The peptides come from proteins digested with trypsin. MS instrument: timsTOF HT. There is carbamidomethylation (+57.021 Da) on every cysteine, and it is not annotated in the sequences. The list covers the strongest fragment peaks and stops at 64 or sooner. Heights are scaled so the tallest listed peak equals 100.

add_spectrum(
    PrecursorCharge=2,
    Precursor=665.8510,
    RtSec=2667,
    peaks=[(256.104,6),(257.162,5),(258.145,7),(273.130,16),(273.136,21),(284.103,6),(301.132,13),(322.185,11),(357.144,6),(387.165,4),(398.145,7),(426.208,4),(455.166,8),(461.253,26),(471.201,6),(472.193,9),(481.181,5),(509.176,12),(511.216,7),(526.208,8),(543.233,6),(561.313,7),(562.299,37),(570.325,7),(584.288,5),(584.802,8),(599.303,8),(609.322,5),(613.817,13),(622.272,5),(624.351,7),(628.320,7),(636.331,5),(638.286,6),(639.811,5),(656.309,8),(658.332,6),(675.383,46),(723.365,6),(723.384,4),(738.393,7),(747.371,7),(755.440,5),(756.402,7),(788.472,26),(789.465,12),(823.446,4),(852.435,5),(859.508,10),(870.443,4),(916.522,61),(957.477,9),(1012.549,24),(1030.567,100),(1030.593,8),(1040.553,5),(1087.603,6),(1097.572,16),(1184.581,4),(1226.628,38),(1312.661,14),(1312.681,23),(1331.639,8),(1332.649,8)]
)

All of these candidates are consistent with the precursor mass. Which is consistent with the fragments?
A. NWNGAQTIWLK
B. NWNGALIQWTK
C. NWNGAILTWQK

Answer: C
The counts of b and y ions that match are 8 for A, 11 for B and 13 for C.

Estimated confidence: 99%
Matched peaks: [(257.162, "y2-18"), (258.145, "y2-17"), (273.136, "a2"), (284.103, "b2-17"), (301.132, "b2"), (398.145, "b3-17"), (455.166, "b4-17"), (461.253, "y3"), (472.193, "b4"), (526.208, "b5-17"), (543.233, "b5"), (562.299, "y4"), (628.320, "a6"), (656.309, "b6"), (675.383, "y5"), (788.472, "y6"), (852.435, "b8-18"), (859.508, "y7"), (870.443, "b8"), (916.522, "y8"), (1012.549, "y9-18"), (1030.567, "y9"), (1184.581, "b10")]